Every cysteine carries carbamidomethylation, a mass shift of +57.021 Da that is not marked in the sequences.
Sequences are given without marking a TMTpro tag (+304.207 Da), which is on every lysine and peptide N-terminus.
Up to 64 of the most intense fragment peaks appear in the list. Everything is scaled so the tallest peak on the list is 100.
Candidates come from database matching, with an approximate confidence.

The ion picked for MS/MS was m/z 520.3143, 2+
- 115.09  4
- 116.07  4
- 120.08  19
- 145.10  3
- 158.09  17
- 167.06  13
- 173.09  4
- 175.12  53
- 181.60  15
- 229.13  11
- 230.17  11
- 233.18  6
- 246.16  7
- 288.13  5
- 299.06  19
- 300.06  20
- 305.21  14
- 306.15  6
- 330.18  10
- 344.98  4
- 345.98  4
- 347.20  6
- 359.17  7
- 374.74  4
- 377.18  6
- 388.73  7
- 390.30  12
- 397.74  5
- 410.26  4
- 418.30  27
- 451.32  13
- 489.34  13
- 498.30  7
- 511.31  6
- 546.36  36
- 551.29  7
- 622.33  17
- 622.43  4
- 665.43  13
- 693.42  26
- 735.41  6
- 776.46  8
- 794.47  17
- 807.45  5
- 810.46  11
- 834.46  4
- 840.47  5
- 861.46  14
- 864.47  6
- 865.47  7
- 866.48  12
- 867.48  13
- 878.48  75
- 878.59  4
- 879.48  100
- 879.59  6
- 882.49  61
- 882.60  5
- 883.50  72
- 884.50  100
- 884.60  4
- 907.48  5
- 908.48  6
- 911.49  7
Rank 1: LAGFTAR, probability 99%
Mods: only the fixed ones | Calculated mass: 1038.6147 Da | Error: -0.6 ppm | Neutral mass: 1038.614 Da
Peak labels: 120.08 -> imm. F; 158.09 -> y1-NH3; 175.12 -> y1; 229.13 -> y2-NH3; 246.16 -> y2; 288.13 -> GFT-H2O internal; 305.21 -> intact tag; 306.15 -> GFT internal; 330.18 -> y3-NH3; 347.20 -> y3; 377.18 -> AGFT internal; 390.30 -> a1; 418.30 -> b1; 489.34 -> b2; 511.31 -> precursor-H2O(2+); 546.36 -> b3; 551.29 -> y5; 622.33 -> y6; 665.43 -> a4; 693.42 -> b4; 776.46 -> b5-H2O; 794.47 -> b5

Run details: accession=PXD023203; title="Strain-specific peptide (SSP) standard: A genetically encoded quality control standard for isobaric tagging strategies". The sample was prepared from Mus musculus. Conditions of this sample: material: liver; mixed channels: liver from 8 mouse strains (129S1/SvImJ, A/J, C57BL/6J, CAST/EiJ, NOD/ShiLtJ, NZO/HlLtJ, PWK/PhJ, WSB/EiJ). Digestion of the proteins employed trypsin. Setup: Orbitrap Eclipse, HCD.